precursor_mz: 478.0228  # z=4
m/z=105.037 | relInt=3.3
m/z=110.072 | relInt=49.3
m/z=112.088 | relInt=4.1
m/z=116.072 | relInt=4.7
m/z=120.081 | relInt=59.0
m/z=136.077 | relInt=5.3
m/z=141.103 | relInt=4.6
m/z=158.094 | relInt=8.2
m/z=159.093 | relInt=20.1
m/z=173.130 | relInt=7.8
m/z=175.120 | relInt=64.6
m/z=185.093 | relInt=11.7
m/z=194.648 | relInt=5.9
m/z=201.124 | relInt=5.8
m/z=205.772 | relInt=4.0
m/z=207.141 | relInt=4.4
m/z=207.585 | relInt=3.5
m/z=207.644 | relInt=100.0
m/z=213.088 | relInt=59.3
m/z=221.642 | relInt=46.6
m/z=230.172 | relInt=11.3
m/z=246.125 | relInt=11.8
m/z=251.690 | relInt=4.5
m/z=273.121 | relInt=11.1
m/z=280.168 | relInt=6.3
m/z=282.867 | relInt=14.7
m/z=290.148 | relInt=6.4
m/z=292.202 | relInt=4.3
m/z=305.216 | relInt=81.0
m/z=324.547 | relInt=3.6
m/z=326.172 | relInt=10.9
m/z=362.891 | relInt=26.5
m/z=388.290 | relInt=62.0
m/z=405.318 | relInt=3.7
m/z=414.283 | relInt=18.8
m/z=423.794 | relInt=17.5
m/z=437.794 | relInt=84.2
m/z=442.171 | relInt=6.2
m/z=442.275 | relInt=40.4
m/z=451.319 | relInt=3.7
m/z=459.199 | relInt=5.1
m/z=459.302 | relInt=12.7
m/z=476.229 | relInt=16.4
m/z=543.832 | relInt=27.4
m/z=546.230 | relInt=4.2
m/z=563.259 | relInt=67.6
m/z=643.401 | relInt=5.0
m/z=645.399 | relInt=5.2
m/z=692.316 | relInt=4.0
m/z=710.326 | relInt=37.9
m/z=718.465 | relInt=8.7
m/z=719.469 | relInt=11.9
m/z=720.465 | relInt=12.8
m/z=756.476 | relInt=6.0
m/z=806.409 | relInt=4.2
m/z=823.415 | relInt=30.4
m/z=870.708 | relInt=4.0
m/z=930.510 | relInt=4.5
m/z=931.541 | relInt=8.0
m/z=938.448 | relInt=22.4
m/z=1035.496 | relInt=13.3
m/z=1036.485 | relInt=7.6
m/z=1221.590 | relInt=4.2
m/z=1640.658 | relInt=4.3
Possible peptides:
#1 (tmtpro)-HK(tmtpro)PDLFSWDR (0.99)
Modified residues: a TMTpro tag on the N-terminus and a TMTpro tag on K2
Formula: C76[13C]14H135N19[15N]4O22
Monoisotopic mass: 1908.0503 Da
Share of listed intensity explained: 68%
Cleavages seen: 9 of 9
Measured neutral mass: 1908.062 Da
Residues the ladder does not order: none
Identified fragments:
m/z=105.037 | relInt=3.3 | id=unknown
m/z=110.072 | relInt=49.3 | id=imm(H)
m/z=112.088 | relInt=4.1 | id=imm(R-NH3)
m/z=116.072 | relInt=4.7 | id=unknown
m/z=120.081 | relInt=59.0 | id=imm(F)
m/z=136.077 | relInt=5.3 | id=unknown
m/z=141.103 | relInt=4.6 | id=unknown
m/z=158.094 | relInt=8.2 | id=y1-NH3
m/z=159.093 | relInt=20.1 | id=imm(W)
m/z=173.130 | relInt=7.8 | id=unknown
m/z=175.120 | relInt=64.6 | id=y1
m/z=185.093 | relInt=11.7 | id=internal PD-CO
m/z=194.648 | relInt=5.9 | id=unknown
m/z=201.124 | relInt=5.8 | id=unknown
m/z=205.772 | relInt=4.0 | id=unknown
m/z=207.141 | relInt=4.4 | id=unknown
m/z=207.585 | relInt=3.5 | id=unknown
m/z=207.644 | relInt=100.0 | id=unknown
m/z=213.088 | relInt=59.3 | id=internal PD
m/z=221.642 | relInt=46.6 | id=b1²⁺
m/z=230.172 | relInt=11.3 | id=unknown
m/z=246.125 | relInt=11.8 | id=unknown
m/z=251.690 | relInt=4.5 | id=unknown
m/z=273.121 | relInt=11.1 | id=y2-NH3
m/z=280.168 | relInt=6.3 | id=unknown
m/z=282.867 | relInt=14.7 | id=unknown
m/z=290.148 | relInt=6.4 | id=y2
m/z=292.202 | relInt=4.3 | id=b2³⁺
m/z=305.216 | relInt=81.0 | id=intact tag
m/z=324.547 | relInt=3.6 | id=b3³⁺
m/z=326.172 | relInt=10.9 | id=internal PDL
m/z=362.891 | relInt=26.5 | id=b4³⁺
m/z=388.290 | relInt=62.0 | id=unknown
m/z=405.318 | relInt=3.7 | id=unknown
m/z=414.283 | relInt=18.8 | id=a1
m/z=423.794 | relInt=17.5 | id=unknown
m/z=437.794 | relInt=84.2 | id=b2²⁺
m/z=442.171 | relInt=6.2 | id=unknown
m/z=442.275 | relInt=40.4 | id=b1
m/z=451.319 | relInt=3.7 | id=unknown
m/z=459.199 | relInt=5.1 | id=y3-NH3
m/z=459.302 | relInt=12.7 | id=unknown
m/z=476.229 | relInt=16.4 | id=y3
m/z=543.832 | relInt=27.4 | id=b4²⁺
m/z=546.230 | relInt=4.2 | id=y4-NH3
m/z=563.259 | relInt=67.6 | id=y4
m/z=643.401 | relInt=5.0 | id=unknown
m/z=645.399 | relInt=5.2 | id=unknown
m/z=692.316 | relInt=4.0 | id=y5-H2O
m/z=710.326 | relInt=37.9 | id=y5
m/z=718.465 | relInt=8.7 | id=unknown
m/z=719.469 | relInt=11.9 | id=unknown
m/z=720.465 | relInt=12.8 | id=unknown
m/z=756.476 | relInt=6.0 | id=unknown
m/z=806.409 | relInt=4.2 | id=unknown
m/z=823.415 | relInt=30.4 | id=y6
m/z=870.708 | relInt=4.0 | id=unknown
m/z=930.510 | relInt=4.5 | id=unknown
m/z=931.541 | relInt=8.0 | id=unknown
m/z=938.448 | relInt=22.4 | id=y7
m/z=1035.496 | relInt=13.3 | id=y8
m/z=1036.485 | relInt=7.6 | id=unknown
m/z=1221.590 | relInt=4.2 | id=unknown
m/z=1640.658 | relInt=4.3 | id=unknown

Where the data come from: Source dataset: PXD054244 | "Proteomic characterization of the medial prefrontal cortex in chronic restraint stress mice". Source species: Mus musculus. Sample conditions: material: medial prefrontal cortex. Proteins were subjected to digestion with trypsin. The data come from Orbitrap Fusion Lumos.